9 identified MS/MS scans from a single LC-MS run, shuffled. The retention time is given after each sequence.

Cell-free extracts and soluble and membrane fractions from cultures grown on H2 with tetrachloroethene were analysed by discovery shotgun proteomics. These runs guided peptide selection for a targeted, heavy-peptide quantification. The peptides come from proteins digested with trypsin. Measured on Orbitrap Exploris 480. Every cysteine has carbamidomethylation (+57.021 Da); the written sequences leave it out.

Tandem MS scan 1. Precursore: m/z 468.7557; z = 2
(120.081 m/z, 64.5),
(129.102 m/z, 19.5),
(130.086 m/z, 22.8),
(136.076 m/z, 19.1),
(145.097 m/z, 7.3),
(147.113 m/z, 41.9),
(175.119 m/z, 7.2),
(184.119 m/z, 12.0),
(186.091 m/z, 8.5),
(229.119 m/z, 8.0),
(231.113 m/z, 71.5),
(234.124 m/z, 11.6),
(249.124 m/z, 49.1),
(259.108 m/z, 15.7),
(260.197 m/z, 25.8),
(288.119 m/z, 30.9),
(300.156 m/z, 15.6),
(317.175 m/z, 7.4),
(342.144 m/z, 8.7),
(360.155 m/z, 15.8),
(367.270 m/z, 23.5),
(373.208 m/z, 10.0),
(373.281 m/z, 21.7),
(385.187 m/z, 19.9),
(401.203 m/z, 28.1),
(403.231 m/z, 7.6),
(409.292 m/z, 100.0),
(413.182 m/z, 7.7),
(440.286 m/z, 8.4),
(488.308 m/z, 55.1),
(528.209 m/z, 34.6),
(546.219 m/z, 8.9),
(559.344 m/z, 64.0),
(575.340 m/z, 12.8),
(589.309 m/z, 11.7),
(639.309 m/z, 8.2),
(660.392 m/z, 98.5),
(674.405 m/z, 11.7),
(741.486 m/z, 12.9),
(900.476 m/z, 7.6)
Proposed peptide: EFTADLIK (near certain)
Annotated peaks: y1+ = 147.113 | y2+ = 260.197 | y3+ = 373.281 | y4+ = 488.308 | y5+ = 559.344 | y6+ = 660.392 | y1-H2O+ = 129.102 | y1-NH3+ = 130.086 | b2-H2O+ = 259.108 | b3-H2O+ = 360.155 | b5-H2O+ = 546.219 | a2+ = 249.124 | internal DL = 229.119 | internal TAD = 288.119 | internal ADL = 300.156 | internal TADL = 401.203 | F immonium = 120.081
Eluted at 56.7 min

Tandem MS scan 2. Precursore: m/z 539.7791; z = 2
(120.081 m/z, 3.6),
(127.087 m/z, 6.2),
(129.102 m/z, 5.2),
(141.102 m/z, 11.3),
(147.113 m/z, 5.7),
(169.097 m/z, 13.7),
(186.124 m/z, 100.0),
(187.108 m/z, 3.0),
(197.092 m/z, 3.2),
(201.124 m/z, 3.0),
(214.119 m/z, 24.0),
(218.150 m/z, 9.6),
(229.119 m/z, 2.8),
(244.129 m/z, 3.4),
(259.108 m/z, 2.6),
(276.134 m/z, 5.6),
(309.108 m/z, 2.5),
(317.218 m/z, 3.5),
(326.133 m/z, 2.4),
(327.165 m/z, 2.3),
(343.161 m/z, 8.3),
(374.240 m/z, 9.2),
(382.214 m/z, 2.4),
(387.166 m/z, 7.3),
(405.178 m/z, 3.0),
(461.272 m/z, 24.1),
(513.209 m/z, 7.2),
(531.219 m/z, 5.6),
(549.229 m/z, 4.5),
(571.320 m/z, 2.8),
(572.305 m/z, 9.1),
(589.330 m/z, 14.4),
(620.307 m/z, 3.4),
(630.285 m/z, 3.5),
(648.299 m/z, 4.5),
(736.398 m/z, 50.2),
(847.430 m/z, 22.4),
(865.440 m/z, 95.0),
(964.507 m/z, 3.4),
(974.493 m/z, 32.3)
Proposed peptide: NVEFQSGVAK (near certain)
Annotated peaks: y1+ = 147.113 | y2+ = 218.150 | y3+ = 317.218 | y4+ = 374.240 | y5+ = 461.272 | y6+ = 589.330 | y7+ = 736.398 | y8+ = 865.440 | y9+ = 964.507 | b2+ = 214.119 | b3+ = 343.161 | y1-H2O+ = 129.102 | y2-NH3+ = 201.124 | y6-H2O+ = 571.320 | y6-NH3+ = 572.305 | y8-H2O+ = 847.430 | b2-NH3+ = 197.092 | b3-NH3+ = 326.133 | a2+ = 186.124 | internal VE = 229.119 | internal SGV = 244.129 | internal FQ = 276.134 | internal EFQ-H2O = 387.166 | internal EFQ = 405.178 | F immonium = 120.081
Eluted at 44.7 min

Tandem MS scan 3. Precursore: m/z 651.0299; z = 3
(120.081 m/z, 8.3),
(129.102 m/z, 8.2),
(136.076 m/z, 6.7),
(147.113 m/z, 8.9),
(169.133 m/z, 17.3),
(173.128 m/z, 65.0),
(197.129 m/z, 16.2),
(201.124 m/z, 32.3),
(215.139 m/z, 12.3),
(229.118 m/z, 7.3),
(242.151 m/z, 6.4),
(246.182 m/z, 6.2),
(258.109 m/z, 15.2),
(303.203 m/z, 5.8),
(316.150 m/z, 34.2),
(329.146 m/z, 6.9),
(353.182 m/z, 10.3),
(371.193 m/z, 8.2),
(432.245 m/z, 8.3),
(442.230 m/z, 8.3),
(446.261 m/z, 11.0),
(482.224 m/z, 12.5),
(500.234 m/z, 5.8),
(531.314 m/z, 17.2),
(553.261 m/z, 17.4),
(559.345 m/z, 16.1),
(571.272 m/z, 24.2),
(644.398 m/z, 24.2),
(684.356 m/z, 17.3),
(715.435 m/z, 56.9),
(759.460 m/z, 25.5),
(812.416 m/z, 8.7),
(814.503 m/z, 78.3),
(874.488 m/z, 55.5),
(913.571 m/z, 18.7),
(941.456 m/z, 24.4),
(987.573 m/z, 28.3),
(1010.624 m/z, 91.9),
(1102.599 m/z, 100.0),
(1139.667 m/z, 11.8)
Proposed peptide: EIQEALQEPVVAIVEGVK (near certain)
Annotated peaks: y1+ = 147.113 | y2+ = 246.182 | y3+ = 303.203 | y4+ = 432.245 | y5+ = 531.314 | y6+ = 644.398 | y7+ = 715.435 | y8+ = 814.503 | y9+ = 913.571 | y10+ = 1010.624 | y11+ = 1139.667 | b3+ = 371.193 | b4+ = 500.234 | b5+ = 571.272 | b6+ = 684.356 | b7+ = 812.416 | b8+ = 941.456 | y1-H2O+ = 129.102 | b3-H2O+ = 353.182 | b4-H2O+ = 482.224 | b5-H2O+ = 553.261 | a2+ = 215.139 | internal PV-CO = 169.133 | internal PV = 197.129 | internal VE-CO = 201.124 | internal VE = 229.118 | internal IQ = 242.151 | internal QE = 258.109 | internal QEA = 329.146 | internal IQEA = 442.230
Eluted at 72.5 min

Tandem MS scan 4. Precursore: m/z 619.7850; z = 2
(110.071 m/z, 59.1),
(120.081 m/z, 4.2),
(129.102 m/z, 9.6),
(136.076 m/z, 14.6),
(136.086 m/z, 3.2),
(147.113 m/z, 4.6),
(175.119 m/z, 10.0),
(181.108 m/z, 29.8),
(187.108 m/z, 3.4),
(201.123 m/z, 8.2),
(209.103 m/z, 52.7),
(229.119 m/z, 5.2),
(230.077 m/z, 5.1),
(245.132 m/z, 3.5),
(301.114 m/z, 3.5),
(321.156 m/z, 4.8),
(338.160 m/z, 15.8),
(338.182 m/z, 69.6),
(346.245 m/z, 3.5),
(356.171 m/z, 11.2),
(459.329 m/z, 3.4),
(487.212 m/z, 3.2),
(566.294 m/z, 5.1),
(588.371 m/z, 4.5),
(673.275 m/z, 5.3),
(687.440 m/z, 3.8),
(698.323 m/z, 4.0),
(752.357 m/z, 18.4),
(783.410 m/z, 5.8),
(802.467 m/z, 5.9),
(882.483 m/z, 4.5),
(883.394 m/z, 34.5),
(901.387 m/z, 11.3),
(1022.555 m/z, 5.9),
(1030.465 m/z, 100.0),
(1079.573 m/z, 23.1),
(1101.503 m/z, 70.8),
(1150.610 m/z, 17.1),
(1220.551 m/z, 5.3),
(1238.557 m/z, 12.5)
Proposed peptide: HAFMGEIDYR (near certain)
Annotated peaks: y1+ = 175.119 | y2+ = 338.182 | y4+ = 566.294 | y6+ = 752.357 | y7+ = 883.394 | y8+ = 1030.465 | y9+ = 1101.503 | b2+ = 209.103 | b3+ = 356.171 | b4+ = 487.212 | b6+ = 673.275 | b8+ = 901.387 | y2-NH3+ = 321.156 | b3-H2O+ = 338.160 | a2+ = 181.108 | p+ = 1238.557 | internal ID-CO = 201.123 | internal ID = 229.119 | H immonium = 110.071 | F immonium = 120.081 | Y immonium = 136.076
Eluted at 51.8 min

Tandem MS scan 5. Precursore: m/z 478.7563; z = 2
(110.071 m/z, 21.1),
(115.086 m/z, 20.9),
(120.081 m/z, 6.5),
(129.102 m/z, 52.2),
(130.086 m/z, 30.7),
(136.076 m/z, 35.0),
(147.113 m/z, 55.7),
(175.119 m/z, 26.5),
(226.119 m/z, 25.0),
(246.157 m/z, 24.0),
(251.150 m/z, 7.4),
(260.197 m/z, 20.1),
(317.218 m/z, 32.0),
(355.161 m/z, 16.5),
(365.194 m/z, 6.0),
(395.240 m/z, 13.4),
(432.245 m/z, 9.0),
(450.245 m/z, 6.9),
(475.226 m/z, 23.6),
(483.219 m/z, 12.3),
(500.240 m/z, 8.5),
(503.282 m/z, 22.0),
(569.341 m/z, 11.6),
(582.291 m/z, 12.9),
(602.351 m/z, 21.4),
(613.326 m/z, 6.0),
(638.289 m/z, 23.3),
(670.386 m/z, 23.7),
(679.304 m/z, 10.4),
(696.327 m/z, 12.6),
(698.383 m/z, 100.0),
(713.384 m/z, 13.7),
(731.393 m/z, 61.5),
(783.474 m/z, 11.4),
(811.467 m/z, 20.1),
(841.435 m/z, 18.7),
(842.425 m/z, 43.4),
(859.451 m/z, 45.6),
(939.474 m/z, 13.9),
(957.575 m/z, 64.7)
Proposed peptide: PQEVADGLK (near certain)
Annotated peaks: y1+ = 147.113 | y2+ = 260.197 | y3+ = 317.218 | y4+ = 432.245 | y5+ = 503.282 | y6+ = 602.351 | y7+ = 731.393 | y8+ = 859.451 | b2+ = 226.119 | b3+ = 355.161 | y1-H2O+ = 129.102 | y1-NH3+ = 130.086 | y7-H2O+ = 713.384 | y8-H2O+ = 841.435 | y8-NH3+ = 842.425 | b7-H2O+ = 679.304
Eluted at 40.8 min

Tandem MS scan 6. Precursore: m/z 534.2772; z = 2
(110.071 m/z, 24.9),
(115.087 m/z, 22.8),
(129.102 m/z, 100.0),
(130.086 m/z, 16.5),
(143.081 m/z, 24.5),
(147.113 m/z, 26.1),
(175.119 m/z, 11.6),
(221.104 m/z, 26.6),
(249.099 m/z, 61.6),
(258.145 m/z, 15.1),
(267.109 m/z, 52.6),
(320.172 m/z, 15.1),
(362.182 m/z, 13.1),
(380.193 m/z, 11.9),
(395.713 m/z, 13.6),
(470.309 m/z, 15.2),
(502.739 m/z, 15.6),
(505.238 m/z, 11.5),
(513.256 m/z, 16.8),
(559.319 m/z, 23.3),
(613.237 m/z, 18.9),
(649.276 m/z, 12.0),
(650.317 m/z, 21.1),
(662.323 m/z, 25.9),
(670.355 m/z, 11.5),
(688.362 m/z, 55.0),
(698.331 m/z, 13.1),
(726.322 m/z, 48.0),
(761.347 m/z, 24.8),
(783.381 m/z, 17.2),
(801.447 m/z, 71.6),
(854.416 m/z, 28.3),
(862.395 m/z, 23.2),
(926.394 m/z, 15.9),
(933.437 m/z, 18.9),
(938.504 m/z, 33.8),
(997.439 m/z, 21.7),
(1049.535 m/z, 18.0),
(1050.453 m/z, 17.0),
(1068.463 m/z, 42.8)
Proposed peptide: EHIEGQNLK (near certain)
Annotated peaks: y1+ = 147.113 | y5+ = 559.319 | y6+ = 688.362 | y7+ = 801.447 | y8+ = 938.504 | b2+ = 267.109 | b3+ = 380.193 | y1-H2O+ = 129.102 | y1-NH3+ = 130.086 | y6-H2O+ = 670.355 | b2-H2O+ = 249.099 | b3-H2O+ = 362.182 | H immonium = 110.071
Eluted at 33.6 min

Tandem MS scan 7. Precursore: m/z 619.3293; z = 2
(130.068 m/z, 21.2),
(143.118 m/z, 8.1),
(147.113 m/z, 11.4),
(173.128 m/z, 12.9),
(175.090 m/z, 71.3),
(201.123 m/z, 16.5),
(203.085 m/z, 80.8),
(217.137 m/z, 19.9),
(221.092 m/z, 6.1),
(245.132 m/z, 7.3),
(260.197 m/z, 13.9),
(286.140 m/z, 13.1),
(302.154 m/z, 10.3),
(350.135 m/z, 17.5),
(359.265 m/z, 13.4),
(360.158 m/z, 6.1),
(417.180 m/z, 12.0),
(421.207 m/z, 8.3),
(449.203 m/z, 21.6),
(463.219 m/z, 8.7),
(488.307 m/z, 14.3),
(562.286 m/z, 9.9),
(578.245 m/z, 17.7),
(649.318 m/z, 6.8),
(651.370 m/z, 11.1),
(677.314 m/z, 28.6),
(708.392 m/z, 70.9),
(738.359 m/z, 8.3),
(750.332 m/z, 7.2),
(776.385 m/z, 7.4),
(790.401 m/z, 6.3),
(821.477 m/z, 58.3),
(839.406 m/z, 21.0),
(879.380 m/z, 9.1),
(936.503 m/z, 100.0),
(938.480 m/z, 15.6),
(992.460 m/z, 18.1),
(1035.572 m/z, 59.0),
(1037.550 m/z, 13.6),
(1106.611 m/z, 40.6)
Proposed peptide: MAVDLGYEVIK (near certain)
Annotated peaks: y1+ = 147.113 | y2+ = 260.197 | y3+ = 359.265 | y4+ = 488.307 | y5+ = 651.370 | y6+ = 708.392 | y7+ = 821.477 | y8+ = 936.503 | y9+ = 1035.572 | y10+ = 1106.611 | b2+ = 203.085 | b3+ = 302.154 | b4+ = 417.180 | a2+ = 175.090 | internal GY = 221.092 | internal AVD = 286.140 | internal GYE = 350.135 | internal DLGY = 449.203 | internal LGYE = 463.219
Eluted at 62.1 min

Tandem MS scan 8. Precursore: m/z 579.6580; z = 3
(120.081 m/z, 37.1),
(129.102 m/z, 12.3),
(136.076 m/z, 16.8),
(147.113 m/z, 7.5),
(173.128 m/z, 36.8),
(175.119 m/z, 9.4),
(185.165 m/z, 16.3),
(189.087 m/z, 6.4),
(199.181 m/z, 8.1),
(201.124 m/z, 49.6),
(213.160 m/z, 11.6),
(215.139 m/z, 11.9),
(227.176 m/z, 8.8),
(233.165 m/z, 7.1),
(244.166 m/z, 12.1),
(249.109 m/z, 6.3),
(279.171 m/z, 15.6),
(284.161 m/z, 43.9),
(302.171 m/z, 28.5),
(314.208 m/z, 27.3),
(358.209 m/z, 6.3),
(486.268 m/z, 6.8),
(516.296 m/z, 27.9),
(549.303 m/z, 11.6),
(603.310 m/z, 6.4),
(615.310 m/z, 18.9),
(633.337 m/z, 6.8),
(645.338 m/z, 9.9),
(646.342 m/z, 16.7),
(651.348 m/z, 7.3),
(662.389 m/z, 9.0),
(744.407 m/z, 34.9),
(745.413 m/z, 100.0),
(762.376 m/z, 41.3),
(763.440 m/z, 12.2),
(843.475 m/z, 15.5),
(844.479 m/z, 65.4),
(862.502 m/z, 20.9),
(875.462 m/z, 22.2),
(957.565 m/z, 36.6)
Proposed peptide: KLSGYLTVLFEQNPK (near certain)
Annotated peaks: y1+ = 147.113 | y2+ = 244.166 | y3+ = 358.209 | y4+ = 486.268 | y5+ = 615.310 | y6+ = 762.376 | y7+ = 875.462 | b5+ = 549.303 | b6+ = 662.389 | b7+ = 763.440 | b8+ = 862.502 | y1-H2O+ = 129.102 | internal LS-CO = 173.128 | internal VL-CO = 185.165 | internal LS = 201.124 | internal VL = 213.160 | internal LT = 215.139 | internal LTV = 314.208 | F immonium = 120.081 | Y immonium = 136.076
Eluted at 66.6 min

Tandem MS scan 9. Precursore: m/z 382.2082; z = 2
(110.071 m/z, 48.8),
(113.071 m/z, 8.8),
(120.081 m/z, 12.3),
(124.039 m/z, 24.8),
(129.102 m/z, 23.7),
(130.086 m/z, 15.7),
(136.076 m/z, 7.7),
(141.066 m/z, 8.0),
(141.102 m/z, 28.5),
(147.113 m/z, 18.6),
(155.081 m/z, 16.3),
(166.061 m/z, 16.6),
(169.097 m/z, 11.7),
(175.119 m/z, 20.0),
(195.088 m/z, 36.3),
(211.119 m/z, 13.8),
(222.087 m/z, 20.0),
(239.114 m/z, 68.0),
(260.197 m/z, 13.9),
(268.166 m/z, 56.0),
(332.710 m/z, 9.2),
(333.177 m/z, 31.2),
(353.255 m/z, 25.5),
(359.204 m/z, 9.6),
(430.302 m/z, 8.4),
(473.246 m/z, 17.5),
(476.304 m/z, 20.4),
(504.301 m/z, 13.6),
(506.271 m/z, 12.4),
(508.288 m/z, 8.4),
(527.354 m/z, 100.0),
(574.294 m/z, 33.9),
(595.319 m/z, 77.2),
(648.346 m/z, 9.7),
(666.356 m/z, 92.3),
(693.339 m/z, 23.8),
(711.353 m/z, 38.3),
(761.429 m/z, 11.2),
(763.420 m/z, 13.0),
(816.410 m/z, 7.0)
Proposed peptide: PASAYVR (near certain)
Annotated peaks: y1+ = 175.119 | y4+ = 508.288 | y5+ = 595.319 | y6+ = 666.356 | b2+ = 169.097 | y6-H2O+ = 648.346 | a2+ = 141.102 | Y immonium = 136.076
Eluted at 35.2 min